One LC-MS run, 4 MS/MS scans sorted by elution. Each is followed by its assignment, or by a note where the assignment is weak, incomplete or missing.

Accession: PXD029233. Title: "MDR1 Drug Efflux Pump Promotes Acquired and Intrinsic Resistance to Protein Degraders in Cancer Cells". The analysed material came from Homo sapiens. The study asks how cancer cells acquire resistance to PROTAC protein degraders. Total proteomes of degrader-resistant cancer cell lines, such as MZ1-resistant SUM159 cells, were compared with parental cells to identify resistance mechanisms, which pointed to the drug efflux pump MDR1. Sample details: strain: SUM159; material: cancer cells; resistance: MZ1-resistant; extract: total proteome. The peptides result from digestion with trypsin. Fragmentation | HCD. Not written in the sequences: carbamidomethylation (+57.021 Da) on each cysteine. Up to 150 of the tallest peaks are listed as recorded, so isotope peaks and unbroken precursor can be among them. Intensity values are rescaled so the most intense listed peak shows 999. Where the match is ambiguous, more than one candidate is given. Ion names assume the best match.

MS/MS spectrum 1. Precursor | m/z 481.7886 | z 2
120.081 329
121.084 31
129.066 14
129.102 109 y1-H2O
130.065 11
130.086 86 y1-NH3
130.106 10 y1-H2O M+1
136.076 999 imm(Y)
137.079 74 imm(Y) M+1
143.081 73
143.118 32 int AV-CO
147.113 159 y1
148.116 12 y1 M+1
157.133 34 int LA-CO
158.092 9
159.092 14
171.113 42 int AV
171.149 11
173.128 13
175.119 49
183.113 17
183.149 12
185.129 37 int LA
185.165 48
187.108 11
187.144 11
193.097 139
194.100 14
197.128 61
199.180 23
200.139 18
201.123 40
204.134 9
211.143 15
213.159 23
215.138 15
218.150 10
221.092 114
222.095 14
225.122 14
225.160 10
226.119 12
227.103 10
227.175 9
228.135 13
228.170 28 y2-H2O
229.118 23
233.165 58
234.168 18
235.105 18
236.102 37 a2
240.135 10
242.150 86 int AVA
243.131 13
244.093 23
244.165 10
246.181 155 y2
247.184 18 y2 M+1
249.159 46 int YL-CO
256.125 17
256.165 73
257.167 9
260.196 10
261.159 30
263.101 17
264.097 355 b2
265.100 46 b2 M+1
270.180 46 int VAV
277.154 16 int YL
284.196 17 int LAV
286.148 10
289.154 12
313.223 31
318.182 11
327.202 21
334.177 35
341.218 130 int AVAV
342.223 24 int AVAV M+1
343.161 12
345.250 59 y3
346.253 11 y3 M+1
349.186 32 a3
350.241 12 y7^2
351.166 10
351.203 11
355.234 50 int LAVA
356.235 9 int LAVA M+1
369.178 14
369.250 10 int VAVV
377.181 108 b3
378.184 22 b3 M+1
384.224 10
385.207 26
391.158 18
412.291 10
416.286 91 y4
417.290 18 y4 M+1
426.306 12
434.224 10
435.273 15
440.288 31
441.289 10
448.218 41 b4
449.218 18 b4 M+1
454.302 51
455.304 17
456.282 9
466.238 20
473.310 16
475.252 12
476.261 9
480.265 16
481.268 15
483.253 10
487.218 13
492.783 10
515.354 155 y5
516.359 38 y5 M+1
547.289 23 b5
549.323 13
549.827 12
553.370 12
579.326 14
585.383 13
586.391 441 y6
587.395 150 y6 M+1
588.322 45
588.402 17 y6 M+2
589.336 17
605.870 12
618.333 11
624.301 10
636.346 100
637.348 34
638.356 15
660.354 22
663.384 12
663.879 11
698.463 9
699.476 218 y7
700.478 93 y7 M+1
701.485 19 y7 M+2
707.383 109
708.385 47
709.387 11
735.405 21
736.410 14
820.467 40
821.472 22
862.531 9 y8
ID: [Carbamyl]-GYLAVAVVK
ID confidence: fairly confident
Chemical formula: C45H75N11O12; Mass error: +3.1 ppm

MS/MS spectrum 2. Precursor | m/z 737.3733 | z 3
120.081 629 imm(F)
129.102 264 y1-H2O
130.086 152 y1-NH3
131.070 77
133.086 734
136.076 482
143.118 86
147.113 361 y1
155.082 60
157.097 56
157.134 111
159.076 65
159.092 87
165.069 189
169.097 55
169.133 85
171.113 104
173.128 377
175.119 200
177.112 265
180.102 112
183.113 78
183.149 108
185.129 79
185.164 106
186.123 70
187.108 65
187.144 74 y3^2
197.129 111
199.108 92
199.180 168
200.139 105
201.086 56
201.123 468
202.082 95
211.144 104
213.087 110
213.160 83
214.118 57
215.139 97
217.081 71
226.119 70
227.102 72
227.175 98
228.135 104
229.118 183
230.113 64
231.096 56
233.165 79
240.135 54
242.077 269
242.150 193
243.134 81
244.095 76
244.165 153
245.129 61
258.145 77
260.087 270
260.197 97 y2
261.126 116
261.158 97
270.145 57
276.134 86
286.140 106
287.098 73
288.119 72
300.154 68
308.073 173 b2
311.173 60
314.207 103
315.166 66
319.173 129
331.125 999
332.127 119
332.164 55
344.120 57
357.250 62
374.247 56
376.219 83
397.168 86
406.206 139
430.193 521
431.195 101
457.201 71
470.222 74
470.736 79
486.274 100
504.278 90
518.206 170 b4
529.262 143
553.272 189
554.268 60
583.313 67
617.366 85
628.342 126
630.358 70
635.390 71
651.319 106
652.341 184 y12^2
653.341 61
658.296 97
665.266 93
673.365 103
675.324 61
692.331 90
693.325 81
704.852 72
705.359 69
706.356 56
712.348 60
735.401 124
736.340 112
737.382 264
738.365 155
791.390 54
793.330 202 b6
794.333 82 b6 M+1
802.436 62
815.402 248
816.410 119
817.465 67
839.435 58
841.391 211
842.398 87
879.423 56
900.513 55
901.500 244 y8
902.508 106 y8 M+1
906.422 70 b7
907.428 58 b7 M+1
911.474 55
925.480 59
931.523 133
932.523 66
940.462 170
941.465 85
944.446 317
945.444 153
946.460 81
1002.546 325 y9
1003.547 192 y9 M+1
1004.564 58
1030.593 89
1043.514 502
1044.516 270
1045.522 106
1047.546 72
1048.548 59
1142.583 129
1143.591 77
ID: M[Oxidation]CPIFQISN[Deamidated]VTGENLDLLK via the M+1 peak
ID confidence: tentative
Alternative assignments: M[Oxidation]CPIFQISNVTGENLDLLK via the M+2 peak (tentative)
The 1 Da shift has two readings: isotope or deamidation.

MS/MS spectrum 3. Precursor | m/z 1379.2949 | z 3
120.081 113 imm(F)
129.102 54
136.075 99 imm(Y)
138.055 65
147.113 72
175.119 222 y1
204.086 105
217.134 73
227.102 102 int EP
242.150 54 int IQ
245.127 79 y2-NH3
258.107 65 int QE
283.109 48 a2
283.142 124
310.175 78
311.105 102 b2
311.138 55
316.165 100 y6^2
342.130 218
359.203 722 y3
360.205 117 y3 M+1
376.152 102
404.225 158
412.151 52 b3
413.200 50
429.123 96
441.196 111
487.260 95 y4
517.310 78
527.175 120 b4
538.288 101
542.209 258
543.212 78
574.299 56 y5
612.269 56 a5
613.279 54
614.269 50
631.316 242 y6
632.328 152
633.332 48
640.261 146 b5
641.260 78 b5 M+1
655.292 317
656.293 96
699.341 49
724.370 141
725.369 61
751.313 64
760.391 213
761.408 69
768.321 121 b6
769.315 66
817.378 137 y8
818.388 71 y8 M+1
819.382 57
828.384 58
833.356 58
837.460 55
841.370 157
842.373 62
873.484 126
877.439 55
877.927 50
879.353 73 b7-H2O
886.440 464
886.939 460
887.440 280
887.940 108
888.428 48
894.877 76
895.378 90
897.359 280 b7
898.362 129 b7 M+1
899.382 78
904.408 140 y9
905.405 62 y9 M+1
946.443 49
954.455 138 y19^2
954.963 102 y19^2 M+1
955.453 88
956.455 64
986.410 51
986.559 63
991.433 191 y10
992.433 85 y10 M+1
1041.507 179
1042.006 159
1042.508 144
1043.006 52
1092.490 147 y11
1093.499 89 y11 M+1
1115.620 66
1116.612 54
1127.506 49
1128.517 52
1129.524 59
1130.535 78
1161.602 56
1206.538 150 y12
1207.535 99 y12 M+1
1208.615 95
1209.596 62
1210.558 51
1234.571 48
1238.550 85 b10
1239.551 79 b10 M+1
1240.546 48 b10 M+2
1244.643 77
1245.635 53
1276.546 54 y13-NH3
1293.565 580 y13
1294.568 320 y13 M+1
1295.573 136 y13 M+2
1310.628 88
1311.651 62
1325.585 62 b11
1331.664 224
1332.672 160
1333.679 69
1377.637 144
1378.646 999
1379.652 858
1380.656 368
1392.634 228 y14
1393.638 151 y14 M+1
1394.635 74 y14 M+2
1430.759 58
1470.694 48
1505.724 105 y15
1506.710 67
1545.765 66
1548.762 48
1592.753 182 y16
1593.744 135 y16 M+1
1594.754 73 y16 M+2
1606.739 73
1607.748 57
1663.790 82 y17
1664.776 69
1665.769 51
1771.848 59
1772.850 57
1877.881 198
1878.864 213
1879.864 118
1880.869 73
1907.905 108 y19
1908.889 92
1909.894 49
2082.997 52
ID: M[Oxidation]YTDIQEPMLSAAQEQFGGNPFASLVSNTSSGEGSQPSR via the M+1 peak
ID confidence: leaning
Alternative assignments: M[Oxidation]YTDIQEPMLSAAQEQFGGN[Deamidated]PFASLVSNTSSGEGSQPSR (doubtful); M[Oxidation]YTDIQEPMLSAAQ[Deamidated]EQFGGNPFASLVSNTSSGEGSQPSR (doubtful); M[Oxidation]YTDIQEPMLSAAQEQ[Deamidated]FGGNPFASLVSNTSSGEGSQPSR (doubtful)
The 1 Da shift has two readings: isotope or deamidation.

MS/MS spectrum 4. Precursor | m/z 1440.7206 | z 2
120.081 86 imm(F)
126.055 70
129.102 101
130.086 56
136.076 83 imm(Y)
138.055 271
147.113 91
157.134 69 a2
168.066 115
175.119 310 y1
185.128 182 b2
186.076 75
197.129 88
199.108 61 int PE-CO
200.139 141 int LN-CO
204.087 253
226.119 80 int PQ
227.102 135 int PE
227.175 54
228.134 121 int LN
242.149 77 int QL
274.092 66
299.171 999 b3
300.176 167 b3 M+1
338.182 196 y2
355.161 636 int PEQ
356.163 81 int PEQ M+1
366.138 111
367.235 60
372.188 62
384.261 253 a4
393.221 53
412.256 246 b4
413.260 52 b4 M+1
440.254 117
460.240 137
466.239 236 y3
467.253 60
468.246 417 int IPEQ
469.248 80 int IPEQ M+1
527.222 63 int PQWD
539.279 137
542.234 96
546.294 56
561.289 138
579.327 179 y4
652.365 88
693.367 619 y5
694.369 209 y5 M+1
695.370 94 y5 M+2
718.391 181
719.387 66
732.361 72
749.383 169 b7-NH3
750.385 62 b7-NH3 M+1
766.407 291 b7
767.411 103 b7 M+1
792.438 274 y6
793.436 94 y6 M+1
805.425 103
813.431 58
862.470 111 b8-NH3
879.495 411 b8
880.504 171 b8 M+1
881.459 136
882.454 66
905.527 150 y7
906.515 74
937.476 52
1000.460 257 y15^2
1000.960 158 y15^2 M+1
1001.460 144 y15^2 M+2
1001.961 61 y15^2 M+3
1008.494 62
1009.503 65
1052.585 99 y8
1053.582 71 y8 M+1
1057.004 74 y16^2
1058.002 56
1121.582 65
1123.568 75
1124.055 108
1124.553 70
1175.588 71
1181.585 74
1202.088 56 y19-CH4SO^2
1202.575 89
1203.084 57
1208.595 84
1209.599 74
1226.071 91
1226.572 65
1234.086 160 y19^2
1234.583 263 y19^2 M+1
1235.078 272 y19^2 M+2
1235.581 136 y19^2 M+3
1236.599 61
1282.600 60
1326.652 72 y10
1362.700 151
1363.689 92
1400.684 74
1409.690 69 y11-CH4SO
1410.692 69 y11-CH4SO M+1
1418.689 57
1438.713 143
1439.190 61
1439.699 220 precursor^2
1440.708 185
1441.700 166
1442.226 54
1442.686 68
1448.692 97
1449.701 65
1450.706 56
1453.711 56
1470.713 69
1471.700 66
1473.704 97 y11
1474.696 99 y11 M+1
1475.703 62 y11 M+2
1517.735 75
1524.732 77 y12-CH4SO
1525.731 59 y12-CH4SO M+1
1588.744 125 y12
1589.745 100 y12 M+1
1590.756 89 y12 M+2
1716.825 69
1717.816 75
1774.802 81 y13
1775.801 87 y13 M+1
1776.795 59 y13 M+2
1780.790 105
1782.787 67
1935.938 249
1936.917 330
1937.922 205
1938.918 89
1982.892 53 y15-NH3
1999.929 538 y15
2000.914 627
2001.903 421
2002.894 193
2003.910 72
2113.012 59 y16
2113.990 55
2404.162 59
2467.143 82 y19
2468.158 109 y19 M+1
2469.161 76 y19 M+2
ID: ALNIPEQLPQWDM[Oxidation]CNFLVNLQYR via the M+2 peak
ID confidence: confident
Chemical formula: C129H196N34O37S2